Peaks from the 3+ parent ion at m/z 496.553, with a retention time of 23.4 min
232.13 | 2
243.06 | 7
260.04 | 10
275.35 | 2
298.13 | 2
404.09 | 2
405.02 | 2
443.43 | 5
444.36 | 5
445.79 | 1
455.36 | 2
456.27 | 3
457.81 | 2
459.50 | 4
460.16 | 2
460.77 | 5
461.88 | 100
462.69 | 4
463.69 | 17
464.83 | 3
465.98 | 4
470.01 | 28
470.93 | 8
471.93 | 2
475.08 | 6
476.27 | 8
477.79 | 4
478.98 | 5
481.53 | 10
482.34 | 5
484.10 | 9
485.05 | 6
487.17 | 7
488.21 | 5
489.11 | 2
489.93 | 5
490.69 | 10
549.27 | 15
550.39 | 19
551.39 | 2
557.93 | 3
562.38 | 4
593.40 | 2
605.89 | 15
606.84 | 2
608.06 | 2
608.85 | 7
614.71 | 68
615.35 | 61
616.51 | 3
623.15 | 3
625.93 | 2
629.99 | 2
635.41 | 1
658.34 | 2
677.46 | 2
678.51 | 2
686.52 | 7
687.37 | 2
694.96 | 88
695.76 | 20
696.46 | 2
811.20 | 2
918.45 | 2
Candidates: {"VC[Carbamidomethyl]EDC[Carbamidomethyl]FKPYNR": "95%"}
Modifications: carbamidomethylation on C2 and carbamidomethylation on C5; Molecular formula: C63H94N18O20S2; Monoisotopic mass: 1486.6333 Da; Explained intensity: 43%; Bond coverage: 5 of 10; Measured neutral mass: 1486.637 Da
Assignments: {"232.13": "a2", "260.04": "b2", "463.69": "y10(3+)", "470.01": "b7(2+)", "490.69": "precursor-H2O(3+)", "549.27": "y4", "550.39": "y8(2+)", "605.89": "y9-H2O(2+)", "614.71": "y9(2+)", "677.46": "y5", "694.96": "y10(2+)", "811.20": "b6"}

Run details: The sample was taken from Eubacterium limosum. Conditions of this sample: strain: ATCC 8486; genome: CP019962.1; material: cells; treatment: gamma-butyrobetaine as growth substrate; dose: 50 mM; medium: defined anaerobic low salt medium. Proteins were digested with trypsin. Run on Orbitrap Fusion. Low-resolution MS/MS; allow 0.5 m/z on fragment masses.